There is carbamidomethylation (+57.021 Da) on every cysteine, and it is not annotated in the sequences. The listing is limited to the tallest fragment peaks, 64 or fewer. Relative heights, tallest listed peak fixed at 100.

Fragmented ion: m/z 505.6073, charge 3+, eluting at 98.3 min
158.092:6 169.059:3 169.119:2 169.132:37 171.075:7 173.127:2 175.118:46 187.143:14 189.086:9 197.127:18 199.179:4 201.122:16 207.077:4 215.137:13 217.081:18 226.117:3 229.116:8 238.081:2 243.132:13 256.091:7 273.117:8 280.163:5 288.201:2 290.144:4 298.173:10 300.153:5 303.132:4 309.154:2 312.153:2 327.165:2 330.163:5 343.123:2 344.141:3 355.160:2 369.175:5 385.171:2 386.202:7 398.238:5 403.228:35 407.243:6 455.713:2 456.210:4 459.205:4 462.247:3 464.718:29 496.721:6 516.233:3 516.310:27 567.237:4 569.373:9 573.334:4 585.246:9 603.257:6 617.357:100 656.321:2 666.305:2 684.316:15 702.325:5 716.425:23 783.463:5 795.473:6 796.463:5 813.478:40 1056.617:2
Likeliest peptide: TDLEGSVPVTIIDR - 99%
Chemical formula: C65H111N17O24 | Calculated monoisotopic mass: 1513.7988 Da | Error: +0.8 ppm | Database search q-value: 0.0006 | Measured neutral mass: 1513.800 Da | Order taken from the database: T1-D2, G5-S6
Identified fragments:
| m/z | ion |
|---|---|
| 175.12 | y1 +R |
| 290.14 | y2 +D |
| 403.23 | y3 +I |
| 516.31 | y4 +I |
| 617.36 | y5 +T |
| 716.43 | y6 +V |
| 813.48 | y7 +P |
| 407.24 | y7²⁺ |
| 217.08 | b2 +TD |
| 330.16 | b3 +L |
| 459.21 | b4 +E |
| 603.26 | b6 +GS |
| 702.33 | b7 +V |
| 158.09 | y1-NH3 |
| 273.12 | y2-NH3 |
| 386.20 | y3-NH3 |
| 795.47 | y7-H2O |
| 398.24 | y7-H2O²⁺ |
| 312.15 | b3-H2O |
| 585.25 | b6-H2O |
| 684.32 | b7-H2O |
| 189.09 | a2 |
| 169.13 | int. VP-CO |
| 173.13 | int. VT-CO |
| 187.14 | int. TI-CO |
| 197.13 | int. VP |
| 201.12 | int. VT |
| 215.14 | int. TI |
| 229.12 | int. DL |
| 243.13 | int. LE |
| 280.16 | int. PVT-H2O |
| 298.17 | int. PVT |
| 300.15 | int. LEG |

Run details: Protein cleavage by trypsin. Instrument of acquisition: Q Exactive.